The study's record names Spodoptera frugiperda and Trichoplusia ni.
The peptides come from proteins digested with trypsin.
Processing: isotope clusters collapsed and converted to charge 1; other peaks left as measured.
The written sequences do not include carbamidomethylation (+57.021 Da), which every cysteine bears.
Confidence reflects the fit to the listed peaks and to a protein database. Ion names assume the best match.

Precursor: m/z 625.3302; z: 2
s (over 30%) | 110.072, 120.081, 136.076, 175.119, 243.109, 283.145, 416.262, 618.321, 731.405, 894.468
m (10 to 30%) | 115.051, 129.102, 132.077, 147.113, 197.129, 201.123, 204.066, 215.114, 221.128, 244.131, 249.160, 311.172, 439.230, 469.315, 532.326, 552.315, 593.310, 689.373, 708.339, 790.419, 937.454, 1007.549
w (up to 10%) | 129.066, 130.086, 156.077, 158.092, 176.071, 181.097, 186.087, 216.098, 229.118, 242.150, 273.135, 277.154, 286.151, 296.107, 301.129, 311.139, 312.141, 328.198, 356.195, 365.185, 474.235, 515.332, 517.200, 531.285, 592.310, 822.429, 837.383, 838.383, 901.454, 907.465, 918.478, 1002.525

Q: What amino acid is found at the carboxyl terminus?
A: R = arginine.

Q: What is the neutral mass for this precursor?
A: 1248.646 Da = 2 × (m/z − 1.00728).

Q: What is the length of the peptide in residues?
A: The peptide has 11 residues.

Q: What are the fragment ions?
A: {"y1": 175.119, "y3": 416.262, "y4": 531.285, "y5": 618.321, "y6": 731.405, "y7": 894.468, "y8": 1007.549, "b2": 115.051, "b3": 243.109, "b4": 356.195, "y1-NH3": 158.092, "y2-NH3": 286.151, "a3": 215.114, "a4": 328.198, "int. GQ": 186.087, "int. LS": 201.123, "int. DL": 229.118, "int. QI": 242.150, "int. IY-CO": 249.160, "int. IY": 277.154, "immonium Y": 136.076}

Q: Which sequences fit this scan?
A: GGQIYLSDLQR (near certain, 99%)

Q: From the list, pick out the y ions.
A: y1, y3, y4, y5, y6, y7 and y8.